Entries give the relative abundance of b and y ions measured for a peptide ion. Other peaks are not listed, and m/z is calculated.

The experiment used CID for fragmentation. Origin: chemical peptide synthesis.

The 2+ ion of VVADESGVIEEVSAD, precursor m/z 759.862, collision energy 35
270.18 ... 3 [b3]
292.11 ... 16 [y3]
385.21 ... 5 [b4]
391.18 ... 10 [y4]
514.25 ... 17 [b5]
520.22 ... 19 [y5]
601.28 ... 8 [b6]
649.27 ... 100 [y6]
658.30 ... 22 [b7]
762.35 ... 1 [y7]
861.42 ... 3 [y8]
870.46 ... 53 [b9]
918.44 ... 7 [y9]
999.50 ... 25 [b10]
1005.47 ... 23 [y10]
1128.54 ... 19 [b11]
1134.52 ... 1 [y11]
1227.61 ... 50 [b12]
1249.54 ... 8 [y12]
1314.64 ... 10 [b13]
1320.58 ... 1 [y13]
1385.68 ... 1 [b14]

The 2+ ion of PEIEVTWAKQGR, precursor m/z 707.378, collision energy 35
227.10 ... 20 [b2]
232.14 ... 4 [y2]
340.19 ... 15 [b3]
360.20 ... 15 [y3]
373.21 ... 1 [y6(2+)]
469.23 ... 26 [b4]
473.27 ... 5 [y8(2+)]
488.29 ... 32 [y4]
537.79 ... 9 [y9(2+)]
559.33 ... 40 [y5]
568.30 ... 20 [b5]
594.33 ... 80 [y10(2+)]
620.32 ... 1 [b11(2+)]
658.85 ... 19 [y11(2+)]
669.35 ... 11 [b6]
745.41 ... 52 [y6]
846.46 ... 100 [y7]
855.42 ... 6 [b7]
926.46 ... 15 [b8]
945.53 ... 55 [y8]
1054.56 ... 5 [b9]
1074.57 ... 42 [y9]
1182.62 ... 6 [b10]
1187.65 ... 21 [y10]
1239.64 ... 4 [b11]
1316.70 ... 2 [y11]

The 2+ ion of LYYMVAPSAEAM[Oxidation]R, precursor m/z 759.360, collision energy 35
277.15 ... 2 [b2]
322.15 ... 1 [y2]
340.66 ... 1 [y6(2+)]
389.18 ... 1 [y7(2+)]
393.19 ... 1 [y3]
440.22 ... 9 [b3]
474.23 ... 1 [y9(2+)]
522.23 ... 3 [y4]
539.75 ... 2 [y10(2+)]
571.26 ... 7 [b4]
593.27 ... 2 [y5]
621.29 ... 11 [y11(2+)]
670.33 ... 30 [b5]
680.30 ... 4 [y6]
702.82 ... 1 [y12(2+)]
741.36 ... 65 [b6]
777.36 ... 100 [y7]
838.42 ... 1 [b7]
848.39 ... 71 [y8]
925.45 ... 2 [b8]
947.46 ... 18 [y9]
996.49 ... 3 [b9]
1078.50 ... 8 [y10]
1125.53 ... 2 [b10]
1196.57 ... 1 [b11]
1241.57 ... 4 [y11]
1343.60 ... 1 [b12]
1404.63 ... 1 [y12]

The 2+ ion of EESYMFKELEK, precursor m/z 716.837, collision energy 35
259.09 ... 3 [b2]
276.16 ... 6 [y2]
323.69 ... 1 [y5(2+)]
346.12 ... 2 [b3]
389.24 ... 12 [y3]
397.23 ... 1 [y6(2+)]
458.20 ... 1 [b7(2+)]
462.75 ... 14 [y7(2+)]
509.19 ... 1 [b4]
518.28 ... 21 [y4]
522.72 ... 1 [b8(2+)]
544.28 ... 11 [y8(2+)]
579.26 ... 1 [b9(2+)]
587.79 ... 100 [y9(2+)]
640.23 ... 4 [b5]
643.78 ... 10 [b10(2+)]
646.38 ... 26 [y5]
652.32 ... 31 [y10(2+)]
787.30 ... 4 [b6]
793.45 ... 55 [y6]
915.39 ... 3 [b7]
924.49 ... 46 [y7]
1044.43 ... 9 [b8]
1087.55 ... 14 [y8]
1157.52 ... 12 [b9]
1174.58 ... 23 [y9]
1286.56 ... 21 [b10]
1303.62 ... 1 [y10]

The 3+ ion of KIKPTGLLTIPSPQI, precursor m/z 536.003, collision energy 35
234.17 ... 1 [b4(2+)]
242.19 ... 3 [b2]
260.16 ... 2 [y2]
284.69 ... 1 [b5(2+)]
313.21 ... 1 [b6(2+)]
357.21 ... 26 [y3]
369.75 ... 3 [b7(2+)]
370.28 ... 3 [b3]
426.29 ... 9 [b8(2+)]
444.25 ... 7 [y4]
476.81 ... 6 [b9(2+)]
541.30 ... 9 [y5]
568.38 ... 1 [b5]
581.88 ... 2 [b11(2+)]
625.40 ... 57 [b12(2+)]
625.40 ... 57 [b6]
654.38 ... 2 [y6]
673.92 ... 5 [b13(2+)]
682.91 ... 1 [y13(2+)]
737.95 ... 84 [b14(2+)]
738.49 ... 100 [b7]
755.43 ... 2 [y7]
851.57 ... 3 [b8]
868.51 ... 1 [y8]
952.62 ... 1 [b9]
981.60 ... 1 [y9]
1038.62 ... 1 [y10]
1065.70 ... 1 [b10]
1162.76 ... 1 [b11]
1249.79 ... 1 [b12]
1346.84 ... 1 [b13]

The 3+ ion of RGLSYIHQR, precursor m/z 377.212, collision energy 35
152.09 ... 1 [y2(2+)]
164.11 ... 1 [b3(2+)]
175.12 ... 10 [y1]
207.63 ... 2 [b4(2+)]
214.13 ... 1 [b2]
220.62 ... 45 [y3(2+)]
277.16 ... 15 [y4(2+)]
289.16 ... 1 [b5(2+)]
303.18 ... 38 [y2]
327.21 ... 4 [b3]
345.70 ... 1 [b6(2+)]
358.70 ... 10 [y5(2+)]
402.21 ... 1 [y6(2+)]
414.23 ... 36 [b7(2+)]
414.25 ... 36 [b4]
440.24 ... 100 [y3]
458.75 ... 2 [y7(2+)]
478.26 ... 4 [b8(2+)]
487.26 ... 5 [y8(2+)]
553.32 ... 12 [y4]
577.31 ... 68 [b5]
690.39 ... 22 [b6]
716.38 ... 1 [y5]
803.42 ... 1 [y6]
827.45 ... 1 [b7]
916.50 ... 1 [y7]
973.52 ... 1 [y8]

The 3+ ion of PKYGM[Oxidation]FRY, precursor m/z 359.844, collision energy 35
182.08 ... 6 [y1]
195.11 ... 1 [b3(2+)]
223.62 ... 1 [b4(2+)]
226.15 ... 9 [b2]
243.13 ... 4 [y3(2+)]
297.14 ... 2 [b5(2+)]
316.65 ... 6 [y4(2+)]
338.18 ... 13 [y2]
345.16 ... 6 [y5(2+)]
389.22 ... 2 [b3]
426.69 ... 29 [y6(2+)]
446.24 ... 1 [b4]
448.73 ... 9 [b7(2+)]
485.25 ... 47 [y3]
490.74 ... 100 [y7(2+)]
593.28 ... 1 [b5]
632.29 ... 4 [y4]
689.31 ... 7 [y5]
740.34 ... 1 [b6]
852.37 ... 2 [y6]

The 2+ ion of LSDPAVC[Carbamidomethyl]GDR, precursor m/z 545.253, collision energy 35
175.12 ... 2 [y1]
201.12 ... 6 [b2]
290.15 ... 1 [y2]
303.64 ... 1 [y5(2+)]
316.15 ... 20 [b3]
339.16 ... 1 [y6(2+)]
347.17 ... 11 [y3]
413.20 ... 2 [b4]
445.20 ... 69 [y8(2+)]
484.24 ... 9 [b5]
488.71 ... 4 [y9(2+)]
507.20 ... 56 [y4]
583.31 ... 28 [b6]
606.27 ... 19 [y5]
677.30 ... 9 [y6]
743.34 ... 8 [b7]
774.36 ... 100 [y7]
800.36 ... 1 [b8]
889.38 ... 44 [y8]
915.39 ... 3 [b9]
976.42 ... 10 [y9]

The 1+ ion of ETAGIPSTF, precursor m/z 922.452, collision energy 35
267.13 ... 2 [y2]
302.13 ... 1 [b3]
354.17 ... 1 [y3]
359.16 ... 1 [b4]
451.22 ... 100 [y4]
472.24 ... 11 [b5]
564.30 ... 2 [y5]
569.29 ... 1 [b6]
621.32 ... 3 [y6]
656.33 ... 4 [b7]
692.36 ... 6 [y7]
757.37 ... 11 [b8]
793.41 ... 1 [y8]

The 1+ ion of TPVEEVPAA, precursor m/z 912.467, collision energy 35
258.14 ... 1 [y3]
298.18 ... 1 [b3]
357.21 ... 1 [y4]
427.22 ... 2 [b4]
486.26 ... 1 [y5]
556.26 ... 13 [b5]
615.30 ... 1 [y6]
655.33 ... 100 [b6]
714.37 ... 1 [y7]
752.38 ... 2 [b7]
811.42 ... 1 [y8]
823.42 ... 7 [b8]